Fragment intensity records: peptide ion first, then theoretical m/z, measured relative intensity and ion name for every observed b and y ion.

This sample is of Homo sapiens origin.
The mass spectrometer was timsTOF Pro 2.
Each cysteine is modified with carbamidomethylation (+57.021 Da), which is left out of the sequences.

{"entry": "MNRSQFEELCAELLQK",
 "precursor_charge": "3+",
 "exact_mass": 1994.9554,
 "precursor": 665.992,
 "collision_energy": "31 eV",
 "mass": [1495.63, 1379.69, 1232.62, 1135.52, 1103.58, 1022.44, 974.53, 932.96, 925.43, 893.39, 875.94, 861.45, 861.40, 804.86, 764.35, 748.32, 701.42, 690.35, 683.80, 648.28, 630.38, 617.28, 616.81, 568.26, 511.72, 501.34, 489.22, 487.77, 447.20, 431.23, 402.19, 388.26, 382.68, 351.21, 275.17],
 "i": [5, 5, 15, 21, 20, 45, 24, 12, 20, 39, 13, 100, 16, 18, 22, 15, 56, 15, 18, 29, 33, 22, 18, 18, 76, 10, 15, 43, 37, 23, 28, 18, 18, 10, 21],
 "label": ["b12", "y11", "y10", "b9", "y9", "b8", "y8", "y15^2+", "b15^2+", "b7", "y14^2+", "y7", "b14^2+", "b13^2+", "b6", "b12^2+", "y6", "y11^2+", "b11^2+", "b10^2+", "y5", "b5", "y10^2+", "b9^2+", "b8^2+", "y4", "b4", "y8^2+", "b7^2+", "y7^2+", "b3", "y3", "b6^2+", "y6^2+", "y2"]}

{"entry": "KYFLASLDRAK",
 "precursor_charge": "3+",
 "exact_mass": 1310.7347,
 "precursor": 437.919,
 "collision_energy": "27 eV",
 "mass": [1020.58, 873.52, 823.47, 760.43, 710.39, 689.39, 623.36, 602.36, 592.33, 552.32, 489.28, 439.23, 437.26, 380.72, 374.25],
 "i": [37, 45, 27, 75, 21, 100, 63, 38, 55, 35, 69, 55, 45, 45, 49],
 "label": ["y9", "y8", "b7", "y7", "b6", "y6", "b5", "y5", "y10^2+", "b4", "y4", "b3", "y8^2+", "y7^2+", "y3"]}

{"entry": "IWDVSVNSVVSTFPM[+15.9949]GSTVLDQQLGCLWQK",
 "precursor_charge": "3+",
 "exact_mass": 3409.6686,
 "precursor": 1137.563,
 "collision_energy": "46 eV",
 "mass": [1678.81, 1487.77, 1434.73, 1388.70, 1275.61, 1206.09, 1186.61, 1160.59, 1156.56, 1113.04, 1099.58, 1062.52, 1032.53, 1000.51, 988.98, 904.47, 901.44, 814.41, 794.91, 791.39, 744.39, 734.37, 700.37, 694.85, 638.31, 580.80, 574.33, 514.27, 461.25, 415.20, 300.17],
 "i": [11, 29, 21, 63, 33, 40, 71, 27, 60, 27, 75, 35, 54, 80, 100, 42, 36, 65, 33, 54, 40, 58, 41, 31, 47, 63, 30, 56, 41, 75, 85],
 "label": ["b15", "y12", "b13", "y11", "y10", "y21^2+", "b11", "y9", "y20^2+", "y19^2+", "b10", "y18^2+", "y8", "b9", "y17^2+", "y7", "b8", "b7", "y13^2+", "y6", "y12^2+", "y5", "b6", "y11^2+", "y10^2+", "y9^2+", "y4", "b4", "y3", "b3", "b2"]}

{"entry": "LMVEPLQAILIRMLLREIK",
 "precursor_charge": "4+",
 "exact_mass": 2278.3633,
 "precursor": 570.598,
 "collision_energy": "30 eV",
 "mass": [968.59, 904.07, 855.54, 799.00, 734.97, 699.45, 658.42, 642.91, 586.37, 570.30, 473.24, 344.20, 245.13],
 "i": [31, 41, 22, 73, 68, 100, 48, 22, 72, 74, 55, 54, 61],
 "label": ["y16^2+", "y15^2+", "y14^2+", "y13^2+", "y12^2+", "y11^2+", "y5", "y10^2+", "y9^2+", "b5", "b4", "b3", "b2"]}